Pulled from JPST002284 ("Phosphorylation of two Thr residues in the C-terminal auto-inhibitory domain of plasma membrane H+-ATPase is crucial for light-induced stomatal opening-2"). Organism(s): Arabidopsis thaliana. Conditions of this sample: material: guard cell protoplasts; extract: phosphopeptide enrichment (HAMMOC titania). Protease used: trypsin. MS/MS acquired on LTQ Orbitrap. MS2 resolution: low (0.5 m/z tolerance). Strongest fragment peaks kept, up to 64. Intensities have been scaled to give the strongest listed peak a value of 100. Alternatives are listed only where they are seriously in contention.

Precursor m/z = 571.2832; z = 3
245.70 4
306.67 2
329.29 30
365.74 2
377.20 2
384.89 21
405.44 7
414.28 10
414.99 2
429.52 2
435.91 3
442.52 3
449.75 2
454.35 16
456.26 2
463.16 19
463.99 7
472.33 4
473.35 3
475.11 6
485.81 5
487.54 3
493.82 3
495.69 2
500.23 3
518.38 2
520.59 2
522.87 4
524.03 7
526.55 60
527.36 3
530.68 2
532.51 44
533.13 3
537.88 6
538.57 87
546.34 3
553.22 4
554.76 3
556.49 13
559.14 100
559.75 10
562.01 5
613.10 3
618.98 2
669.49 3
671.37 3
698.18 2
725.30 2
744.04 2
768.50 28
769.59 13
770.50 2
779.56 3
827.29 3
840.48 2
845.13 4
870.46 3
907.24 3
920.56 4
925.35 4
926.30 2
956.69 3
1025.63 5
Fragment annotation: 475.11 y4 | 562.01 y5 | 463.16 b7²⁺ | 454.35 b7-NH3²⁺ | 526.55 b9-H3PO4²⁺ | 538.57 precursor-H3PO4³⁺
Proposed sequence: VPC(cam)FS(ph)PRLLSTQAR
P(correct): 0.35
Runners-up: VPC(cam)FSPRLLS(ph)TQAR (0.05); other (0.60)